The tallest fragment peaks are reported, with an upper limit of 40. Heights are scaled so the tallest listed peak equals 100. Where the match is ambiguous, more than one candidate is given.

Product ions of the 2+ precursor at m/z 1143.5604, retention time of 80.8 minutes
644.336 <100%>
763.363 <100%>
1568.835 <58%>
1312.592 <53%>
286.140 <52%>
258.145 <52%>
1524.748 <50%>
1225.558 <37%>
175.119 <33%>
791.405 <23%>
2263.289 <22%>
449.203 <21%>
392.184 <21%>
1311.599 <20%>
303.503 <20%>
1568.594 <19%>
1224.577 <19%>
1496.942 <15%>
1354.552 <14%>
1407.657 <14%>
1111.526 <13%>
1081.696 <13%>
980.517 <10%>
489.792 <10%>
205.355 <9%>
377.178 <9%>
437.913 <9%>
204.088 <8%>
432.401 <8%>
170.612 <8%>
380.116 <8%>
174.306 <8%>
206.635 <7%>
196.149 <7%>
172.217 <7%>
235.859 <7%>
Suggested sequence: (cam)-DLYSNIVLSGGSTMFPGISDR
Probability: 35%
Neutral mass: 2285.106 Da
Identified fragments: 175.119 (y1); 258.145 (a2); 286.140 (b2); 377.178 (y3); 449.203 (b3); 644.336 (y6); 763.363 (b6); 791.405 (y7); 1224.577 (y12); 1311.599 (y13); 1407.657 (y14-NH3)

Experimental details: Sample organism: Schistosoma mansoni. Cleaved with trypsin.